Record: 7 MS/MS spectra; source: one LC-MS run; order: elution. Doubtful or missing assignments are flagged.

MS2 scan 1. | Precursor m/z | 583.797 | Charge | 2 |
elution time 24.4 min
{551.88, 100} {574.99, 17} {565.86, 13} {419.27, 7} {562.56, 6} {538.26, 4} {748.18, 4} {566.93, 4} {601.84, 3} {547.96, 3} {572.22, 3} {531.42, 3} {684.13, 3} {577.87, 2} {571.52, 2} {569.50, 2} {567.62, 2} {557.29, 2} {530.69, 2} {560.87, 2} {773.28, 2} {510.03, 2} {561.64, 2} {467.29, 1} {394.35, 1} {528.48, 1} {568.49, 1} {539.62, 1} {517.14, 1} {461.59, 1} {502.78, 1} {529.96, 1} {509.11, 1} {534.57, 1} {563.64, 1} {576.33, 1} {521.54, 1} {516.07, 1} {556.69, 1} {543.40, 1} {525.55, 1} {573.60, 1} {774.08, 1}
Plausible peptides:
1) [+229.1629]-M[+15.9949]QQDLMR (0.90)
Modified residues: a TMT 6/10/11-plex tag on the N-terminus and oxidation on M1
Formula: C44[13C]4H84N13[15N]O15S2
Protein: Collectin-12 (COLEC12, Q5KU26)
Organism: Homo sapiens
Order not fixed by the main ion series: M1-D4, L5-R7
Identified fragments: y3 = 419.27, precursor-18^2+ = 574.99, b4 = 748.18

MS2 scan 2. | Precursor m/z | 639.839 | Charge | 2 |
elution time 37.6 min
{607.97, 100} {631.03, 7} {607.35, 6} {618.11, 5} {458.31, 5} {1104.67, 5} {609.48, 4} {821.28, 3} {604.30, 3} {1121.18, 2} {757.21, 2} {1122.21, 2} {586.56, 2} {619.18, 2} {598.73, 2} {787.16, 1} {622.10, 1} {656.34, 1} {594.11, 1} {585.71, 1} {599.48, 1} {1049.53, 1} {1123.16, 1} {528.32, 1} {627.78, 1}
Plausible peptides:
1) [+229.1629]-GGALQMTTDR (0.90)
Modified residues: a TMT 6/10/11-plex tag on the N-terminus
Formula: C49[13C]4H92N15[15N]O18S
Protein: Lysine-specific demethylase 4B (KDM4B, O94953)
Organism: Homo sapiens
Order not fixed by the main ion series: G1-D9
Identified fragments: precursor-18^2+ = 631.03, b9 = 1104.67

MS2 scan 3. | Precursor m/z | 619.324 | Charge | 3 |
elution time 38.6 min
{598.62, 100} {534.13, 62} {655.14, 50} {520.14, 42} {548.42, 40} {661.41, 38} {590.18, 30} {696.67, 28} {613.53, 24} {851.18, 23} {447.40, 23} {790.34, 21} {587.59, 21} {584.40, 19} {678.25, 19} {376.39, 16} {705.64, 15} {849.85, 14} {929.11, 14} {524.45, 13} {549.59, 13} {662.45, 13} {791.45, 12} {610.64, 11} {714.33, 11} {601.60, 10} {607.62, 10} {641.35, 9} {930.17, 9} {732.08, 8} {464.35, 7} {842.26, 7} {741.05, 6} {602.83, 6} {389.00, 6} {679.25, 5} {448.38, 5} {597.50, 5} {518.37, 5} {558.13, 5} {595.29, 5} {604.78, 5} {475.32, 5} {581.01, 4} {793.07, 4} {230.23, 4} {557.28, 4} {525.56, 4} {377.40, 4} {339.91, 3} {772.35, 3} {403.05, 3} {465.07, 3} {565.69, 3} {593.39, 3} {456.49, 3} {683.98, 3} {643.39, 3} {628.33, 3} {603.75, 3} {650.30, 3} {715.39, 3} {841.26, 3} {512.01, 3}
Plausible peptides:
1) [+229.1629]-C[+57.0215]QC[+57.0215]PPGHELTAK[+229.1629] (0.99)
Modified residues: a TMT 6/10/11-plex tag on the N-terminus, carbamidomethylation on C1, carbamidomethylation on C3 and a TMT 6/10/11-plex tag on K12
Formula: C73[13C]8H132N20[15N]2O23S2
Protein: Fibrillin-3 (FBN3, Q75N90)
Organism: Homo sapiens
Order not fixed by the main ion series: C1-Q2, P4-G6
Identified fragments: y1 = 376.39, y1 isotope = 377.40, y2 = 447.40, y2 isotope = 448.38, y6^2+ = 464.35, b2 = 518.37, b7^2+ = 534.13, y3 = 548.42, y3 isotope = 549.59, b8^2+ = 598.62, precursor-18^3+ = 613.53, y4-18 = 643.39, a3 = 650.30, b9^2+ = 655.14, y4 = 661.41, y4 isotope = 662.45, b3 = 678.25, b3 isotope = 679.25, b10^2+ = 705.64, b11-18^2+ = 732.08, b11^2+ = 741.05, y5 = 790.34, y5 isotope = 791.45

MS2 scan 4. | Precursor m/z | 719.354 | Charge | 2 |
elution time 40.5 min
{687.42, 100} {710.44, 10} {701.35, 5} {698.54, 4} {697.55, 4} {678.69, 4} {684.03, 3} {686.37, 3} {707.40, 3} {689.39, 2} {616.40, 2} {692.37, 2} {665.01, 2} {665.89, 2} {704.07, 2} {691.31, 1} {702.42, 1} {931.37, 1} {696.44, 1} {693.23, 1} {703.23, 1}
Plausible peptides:
1) [+229.1629]-SEAVWENM[+15.9949]AR (0.60)
2) anything else (0.40)
Identified fragments: precursor-18^2+ = 710.44

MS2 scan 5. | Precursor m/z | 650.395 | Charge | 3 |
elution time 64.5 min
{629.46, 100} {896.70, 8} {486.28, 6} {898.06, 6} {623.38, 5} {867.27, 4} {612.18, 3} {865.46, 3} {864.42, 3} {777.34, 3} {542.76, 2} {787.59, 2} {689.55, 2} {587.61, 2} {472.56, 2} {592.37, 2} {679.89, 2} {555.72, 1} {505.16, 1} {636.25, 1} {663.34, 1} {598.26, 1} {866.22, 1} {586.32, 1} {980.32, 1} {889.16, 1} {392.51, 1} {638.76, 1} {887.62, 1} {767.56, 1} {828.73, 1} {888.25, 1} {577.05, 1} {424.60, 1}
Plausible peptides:
1) [+229.1629]-M[+15.9949]IK[+229.1629]PQTLASEK[+229.1629] (0.90)
Modified residues: a TMT 6/10/11-plex tag on the N-terminus, oxidation on M1, a TMT 6/10/11-plex tag on K3 and a TMT 6/10/11-plex tag on K11
Formula: C78[13C]12H156N17[15N]3O24S
Protein: Peroxiredoxin-like 2A (PRXL2A, Q9BRX8)
Organism: Homo sapiens
Order not fixed by the main ion series: M1-K11
Identified fragments: y8-18^2+ = 542.76

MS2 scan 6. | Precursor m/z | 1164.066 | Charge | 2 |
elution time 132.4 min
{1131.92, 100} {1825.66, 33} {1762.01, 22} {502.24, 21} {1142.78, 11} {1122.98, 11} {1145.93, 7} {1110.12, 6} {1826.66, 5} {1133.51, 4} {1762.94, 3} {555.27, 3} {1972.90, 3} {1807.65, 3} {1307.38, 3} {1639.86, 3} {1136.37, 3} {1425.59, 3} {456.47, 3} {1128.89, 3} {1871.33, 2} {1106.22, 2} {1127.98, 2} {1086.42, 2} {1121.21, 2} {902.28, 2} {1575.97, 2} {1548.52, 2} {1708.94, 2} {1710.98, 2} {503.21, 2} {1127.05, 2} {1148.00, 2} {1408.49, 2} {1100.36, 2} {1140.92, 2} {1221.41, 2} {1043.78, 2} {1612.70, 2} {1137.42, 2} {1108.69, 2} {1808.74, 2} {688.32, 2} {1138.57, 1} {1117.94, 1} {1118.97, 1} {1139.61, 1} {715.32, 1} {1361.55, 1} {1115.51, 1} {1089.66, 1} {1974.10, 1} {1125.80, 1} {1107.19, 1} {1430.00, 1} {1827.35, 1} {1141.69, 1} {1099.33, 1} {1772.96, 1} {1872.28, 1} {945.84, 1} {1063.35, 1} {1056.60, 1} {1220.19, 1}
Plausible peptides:
1) [+229.1629]-LIVC[+57.0215]GM[+15.9949]TSNGFTIADPDDR (0.99)
Modified residues: a TMT 6/10/11-plex tag on the N-terminus, carbamidomethylation on C4 and oxidation on M6
Formula: C95[13C]4H160N25[15N]O34S2
Protein: RNA-binding protein RO60 (RO60, P10155)
Organism: Homo sapiens
Order not fixed by the main ion series: L1-V3, C4-T7, S8-N9, G10-F11, T12-I13, A14-D15, P16-R19
Identified fragments: y4 = 502.24, y4 isotope = 503.21, b3 = 555.27, y8 = 902.28, y10 = 1106.22, y10 isotope = 1107.19, y12 = 1307.38, b11 = 1425.59, b13 = 1639.86, b15-18 = 1807.65, b15 = 1825.66, b15 isotope = 1826.66

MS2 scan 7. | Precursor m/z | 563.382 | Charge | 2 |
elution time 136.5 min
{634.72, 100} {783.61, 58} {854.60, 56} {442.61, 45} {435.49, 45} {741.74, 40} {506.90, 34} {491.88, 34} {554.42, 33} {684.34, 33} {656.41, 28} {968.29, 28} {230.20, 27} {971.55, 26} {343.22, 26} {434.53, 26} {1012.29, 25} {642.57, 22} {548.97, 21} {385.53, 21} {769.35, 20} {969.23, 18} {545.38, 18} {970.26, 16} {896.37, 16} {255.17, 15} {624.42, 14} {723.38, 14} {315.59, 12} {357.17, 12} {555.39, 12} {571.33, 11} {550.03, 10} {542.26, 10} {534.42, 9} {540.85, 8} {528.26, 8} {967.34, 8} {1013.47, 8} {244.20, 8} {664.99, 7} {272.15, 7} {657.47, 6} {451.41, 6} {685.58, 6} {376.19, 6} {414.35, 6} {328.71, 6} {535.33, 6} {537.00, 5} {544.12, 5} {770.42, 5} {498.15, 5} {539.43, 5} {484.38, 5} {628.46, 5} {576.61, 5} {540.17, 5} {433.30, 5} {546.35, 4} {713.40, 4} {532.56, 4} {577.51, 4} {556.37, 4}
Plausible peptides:
1) [+229.1629]-LVLSVLPR (0.99)
Modified residues: a TMT 6/10/11-plex tag on the N-terminus
Formula: C50[13C]4H97N12[15N]O12
Protein: Adenylate cyclase type 8 (ADCY8, P40145)
Organism: Homo sapiens
Order not fixed by the main ion series: P7-R8
Identified fragments: y2-17 = 255.17, y2 = 272.15, b1 = 343.22, y3 = 385.53, a2 = 414.35, b2 = 442.61, y4 = 484.38, precursor-18^2+ = 554.42, y5 = 571.33, b4-18 = 624.42, b4 = 642.57, y6 = 684.34, b5 = 741.74, y7 = 783.61, b6 = 854.60

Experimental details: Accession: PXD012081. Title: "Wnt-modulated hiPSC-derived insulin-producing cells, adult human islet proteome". Source organism: Homo sapiens. The study tests whether modulating Wnt signalling (WNT3A, WNT4, WNT5A, WNT5B, WNT5A plus WNT5B, or the tankyrase inhibitor G007-LK) helps hiPSC-derived stage 7 insulin-producing cells mature toward adult human islets. Cells from three hiPSC lines at stages S6, S7 day 7, S7 day 14 and Wnt-modulated S7 cells, together with pooled adult human islets, were compared by TMT 11-plex global proteomics. Each LC-MS run is one basic-pH fraction of a multiplexed pool, so each run holds all conditions. Experimental condition: run type: fraction series; material: hiPSC-derived pancreatic endocrine cells and adult pancreatic islets (mixed in TMT pool); extract: basic pH reversed-phase peptide fraction. Enzymatic digestion was performed using trypsin. Mass spectrometer: Orbitrap Fusion. Fragmentation method: CID. Fragments were measured at unit resolution, so match them within 0.5 m/z.